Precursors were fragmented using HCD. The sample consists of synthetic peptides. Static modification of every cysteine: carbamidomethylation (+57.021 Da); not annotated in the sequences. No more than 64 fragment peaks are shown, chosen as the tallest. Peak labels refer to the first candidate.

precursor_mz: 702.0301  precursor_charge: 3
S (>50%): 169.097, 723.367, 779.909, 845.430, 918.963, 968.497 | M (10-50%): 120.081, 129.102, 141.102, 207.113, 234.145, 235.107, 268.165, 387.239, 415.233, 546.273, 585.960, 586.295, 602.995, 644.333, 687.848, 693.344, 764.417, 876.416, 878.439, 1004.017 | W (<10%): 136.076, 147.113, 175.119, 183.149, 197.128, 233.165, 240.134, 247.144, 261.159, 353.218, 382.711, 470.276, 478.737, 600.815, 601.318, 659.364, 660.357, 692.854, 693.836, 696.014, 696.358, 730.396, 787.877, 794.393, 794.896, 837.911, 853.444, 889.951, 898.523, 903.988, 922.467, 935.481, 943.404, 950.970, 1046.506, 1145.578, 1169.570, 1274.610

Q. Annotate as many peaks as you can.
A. 175.12: y1 +R | 600.82: y11(2+) | 644.33: y12(2+) +S | 687.85: y13(2+) +S | 723.37: y14(2+) +A | 779.91: y15(2+) +L | 845.43: y16(2+) +M | 918.96: y17(2+) +F | 968.50: y18(2+) +V | 1004.02: y19(2+) +A | 169.10: b2 +PA | 268.17: b3 +V | 415.23: b4 +F | 546.27: b5 +M | 659.36: b6 +L | 730.40: b7 +A | 141.10: a2 | 387.24: a4 | 696.36: prec-NH3(3+) | 197.13: int VP | 247.14: int VF | 120.08: imm. F | 601.32: y11(2+) 13C

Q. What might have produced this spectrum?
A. PAVFMLASSSALQCGRGVPR (very strong, 99%)

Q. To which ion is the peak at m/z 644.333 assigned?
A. The peak at m/z 644.333 is y12(2+): the last 12 residues (SSALQCGRGVPR), charge 2+.

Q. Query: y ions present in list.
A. y1, y11, y12, y13, y14, y15, y16, y17, y18 and y19.

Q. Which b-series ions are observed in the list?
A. b2, b3, b4, b5, b6 and b7.